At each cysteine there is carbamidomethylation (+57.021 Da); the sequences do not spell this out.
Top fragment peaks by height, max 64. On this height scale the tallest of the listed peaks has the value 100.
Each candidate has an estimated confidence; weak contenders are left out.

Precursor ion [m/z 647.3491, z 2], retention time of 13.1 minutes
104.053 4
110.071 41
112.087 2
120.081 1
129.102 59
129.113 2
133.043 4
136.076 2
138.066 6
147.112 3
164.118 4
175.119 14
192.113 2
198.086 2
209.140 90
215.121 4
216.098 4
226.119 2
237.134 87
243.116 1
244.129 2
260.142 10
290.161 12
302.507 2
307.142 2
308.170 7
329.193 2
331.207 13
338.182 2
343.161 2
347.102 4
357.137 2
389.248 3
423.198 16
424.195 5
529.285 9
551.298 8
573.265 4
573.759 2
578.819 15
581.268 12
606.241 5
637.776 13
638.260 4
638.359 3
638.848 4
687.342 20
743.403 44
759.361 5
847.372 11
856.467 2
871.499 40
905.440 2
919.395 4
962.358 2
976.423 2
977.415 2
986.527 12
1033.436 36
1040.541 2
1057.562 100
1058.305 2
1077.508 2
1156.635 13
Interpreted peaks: y1 = 175.119, y3 = 389.248, y6 = 743.403, y7 = 871.499, y8 = 986.527, y9 = 1057.562, y9²⁺ = 529.285, y10 = 1156.635, y10²⁺ = 578.819, b2 = 237.134, b3 = 308.170, b4 = 423.198, b5 = 551.298, b8 = 905.440, y9-NH3 = 1040.541, b3-H2O = 290.161, a2 = 209.140, internal PQ = 226.119, internal DK = 244.129, H immonium = 110.071, R-NH3 immonium = 112.087, R immonium = 129.113
Leading candidate: HVADKPQEITR
Confidence: very strong
Chemical formula: C55H92N18O18; Precursor mass error: -0.0 ppm; Explained intensity: 66%; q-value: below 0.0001; Source protein: Uncharacterized protein (A0A7M7LJU2); Observed mass: 1292.684 Da; Residues whose order the peaks leave open: P6-E8, I9-T10

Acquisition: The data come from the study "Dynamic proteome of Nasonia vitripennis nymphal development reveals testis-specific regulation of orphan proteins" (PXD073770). Source organism: Nasonia vitripennis. The proteins had been digested by trypsin. MS used: Q Exactive HF.